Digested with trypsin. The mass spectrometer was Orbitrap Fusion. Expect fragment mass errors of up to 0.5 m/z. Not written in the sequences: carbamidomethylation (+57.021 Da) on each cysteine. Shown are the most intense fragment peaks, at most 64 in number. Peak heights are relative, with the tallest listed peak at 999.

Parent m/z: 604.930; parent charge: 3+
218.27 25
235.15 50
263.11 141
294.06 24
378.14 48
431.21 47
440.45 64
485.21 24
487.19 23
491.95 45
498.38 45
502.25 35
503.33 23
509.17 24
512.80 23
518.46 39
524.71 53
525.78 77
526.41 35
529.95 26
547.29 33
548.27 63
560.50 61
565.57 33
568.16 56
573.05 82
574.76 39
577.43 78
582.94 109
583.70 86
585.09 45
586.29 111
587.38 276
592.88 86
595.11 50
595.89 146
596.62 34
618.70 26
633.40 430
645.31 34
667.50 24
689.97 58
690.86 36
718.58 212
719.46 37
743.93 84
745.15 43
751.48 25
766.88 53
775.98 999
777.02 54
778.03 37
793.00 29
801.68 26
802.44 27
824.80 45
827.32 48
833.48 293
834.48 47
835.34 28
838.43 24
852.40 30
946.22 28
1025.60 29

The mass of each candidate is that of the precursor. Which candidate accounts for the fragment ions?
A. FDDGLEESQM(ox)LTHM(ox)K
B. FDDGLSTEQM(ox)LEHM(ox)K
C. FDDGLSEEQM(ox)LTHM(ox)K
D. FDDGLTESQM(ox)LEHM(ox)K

FDDGLTESQM(ox)LEHM(ox)K, option D.

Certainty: 0.99
Assignments:
mz,ion
775.98,y13++
633.40,y10++
833.48,y14++
718.58,y12++
263.11,b2
582.94,y9++
548.27,b5
689.97,y11++
235.15,a2
378.14,b3
431.21,y3
518.46,y8++
294.06,y2